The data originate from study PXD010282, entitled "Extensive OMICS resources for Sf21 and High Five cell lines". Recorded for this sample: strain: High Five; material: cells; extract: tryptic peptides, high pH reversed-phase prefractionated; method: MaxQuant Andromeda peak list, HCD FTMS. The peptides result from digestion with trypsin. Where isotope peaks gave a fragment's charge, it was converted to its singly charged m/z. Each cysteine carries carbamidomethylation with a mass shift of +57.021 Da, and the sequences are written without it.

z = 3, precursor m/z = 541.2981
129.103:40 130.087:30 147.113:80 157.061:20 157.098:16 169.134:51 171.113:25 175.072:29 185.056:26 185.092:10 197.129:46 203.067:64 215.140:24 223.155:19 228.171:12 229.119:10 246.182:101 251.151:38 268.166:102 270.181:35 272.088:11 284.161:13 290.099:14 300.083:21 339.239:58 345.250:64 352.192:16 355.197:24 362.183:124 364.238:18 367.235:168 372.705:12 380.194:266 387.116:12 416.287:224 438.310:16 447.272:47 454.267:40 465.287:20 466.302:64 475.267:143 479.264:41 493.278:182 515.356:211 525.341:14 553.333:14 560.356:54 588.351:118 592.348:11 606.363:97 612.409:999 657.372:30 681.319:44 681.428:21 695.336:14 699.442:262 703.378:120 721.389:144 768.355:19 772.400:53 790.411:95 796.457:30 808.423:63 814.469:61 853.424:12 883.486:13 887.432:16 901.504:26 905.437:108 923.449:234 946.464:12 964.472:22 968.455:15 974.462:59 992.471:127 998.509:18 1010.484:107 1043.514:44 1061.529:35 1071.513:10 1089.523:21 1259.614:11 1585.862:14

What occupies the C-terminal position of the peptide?
Lysine [K].

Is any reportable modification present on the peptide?
Nope.

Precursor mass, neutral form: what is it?
The m/z less the proton mass (1.00728), all multiplied by 3, is 1620.872 Da.

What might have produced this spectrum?
  ELHILDSDSPVAVVK - 99%

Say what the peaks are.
{"147.113": "y1", "246.182": "y2", "345.250": "y3", "416.287": "y4", "515.356": "y5", "612.409": "y6", "699.442": "y7", "814.469": "y8", "901.504": "y9", "380.194": "b3", "493.278": "b4", "606.363": "b5", "721.389": "b6", "808.423": "b7", "923.449": "b8", "1010.484": "b9", "129.103": "y1-18", "130.087": "y1-17", "228.171": "y2-18", "681.428": "y7-18", "796.457": "y8-18", "883.486": "y9-18", "998.509": "y10-18", "362.183": "b3-18", "475.267": "b4-18", "588.351": "b5-18", "703.378": "b6-18", "790.411": "b7-18", "905.437": "b8-18", "992.471": "b9-18", "1089.523": "b10-18", "215.140": "a2", "157.098": "SP-28 internal", "169.134": "PV-28 internal", "171.113": "VA internal", "175.072": "DS-28 internal", "185.056": "DS-18 internal", "185.092": "SP internal", "197.129": "PV internal", "203.067": "DS internal", "223.155": "LH-28 internal", "229.119": "LD internal", "251.151": "LH internal", "268.166": "PVA internal", "270.181": "VAV internal", "272.088": "SDS-18 internal", "284.161": "SPV internal", "290.099": "SDS internal", "355.197": "SPVA internal", "364.238": "LHI internal", "367.235": "PVAV internal", "466.302": "PVAVV internal", "479.264": "HILD internal"}

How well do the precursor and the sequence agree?
Error +0.1 ppm vs. calculated m/z 541.2980.